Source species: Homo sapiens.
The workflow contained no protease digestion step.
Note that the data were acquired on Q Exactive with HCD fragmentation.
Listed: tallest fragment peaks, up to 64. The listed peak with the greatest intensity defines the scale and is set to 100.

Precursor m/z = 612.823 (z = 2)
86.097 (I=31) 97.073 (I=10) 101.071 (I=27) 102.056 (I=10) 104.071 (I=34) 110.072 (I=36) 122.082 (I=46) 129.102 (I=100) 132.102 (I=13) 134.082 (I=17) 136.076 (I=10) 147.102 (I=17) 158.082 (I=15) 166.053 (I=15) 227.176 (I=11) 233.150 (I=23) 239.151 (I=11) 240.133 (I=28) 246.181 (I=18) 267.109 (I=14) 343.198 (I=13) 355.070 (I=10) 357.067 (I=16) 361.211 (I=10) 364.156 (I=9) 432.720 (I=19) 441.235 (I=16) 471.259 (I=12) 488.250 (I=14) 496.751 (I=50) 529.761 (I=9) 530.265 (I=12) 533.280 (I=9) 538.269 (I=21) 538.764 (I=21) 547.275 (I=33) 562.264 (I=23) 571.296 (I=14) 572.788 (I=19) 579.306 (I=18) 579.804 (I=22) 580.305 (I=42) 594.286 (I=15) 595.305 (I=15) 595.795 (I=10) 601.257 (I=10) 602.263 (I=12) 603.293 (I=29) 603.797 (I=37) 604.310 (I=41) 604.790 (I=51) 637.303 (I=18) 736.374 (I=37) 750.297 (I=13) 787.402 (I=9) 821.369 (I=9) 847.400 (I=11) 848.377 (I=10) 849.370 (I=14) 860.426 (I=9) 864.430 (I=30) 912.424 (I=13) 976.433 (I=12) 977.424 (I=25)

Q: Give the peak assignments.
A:
ion	m/z
L/I immonium	86.097
Q immonium	101.071
E immonium	102.056
H immonium	110.072
y1	132.102
y2	233.150
b2-H2O	240.133
y3-H2O	343.198
y3	361.211
b7^2	432.720
y4-H2O	471.259
b8^2	496.751
b9-H2O^2	538.269
b9-NH3^2	538.764
b9^2	547.275
parent-NH3^2	604.310
b5	637.303
b6	736.374
b7-NH3	847.400
b7	864.430

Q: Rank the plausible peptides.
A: {"KENQHVQQTL": "99%"}

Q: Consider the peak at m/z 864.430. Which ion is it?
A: m/z 864.430: b7, the first 7 residues (KENQHVQ), charge 1+.

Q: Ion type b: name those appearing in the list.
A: b5, b6, b7, b8 and b9.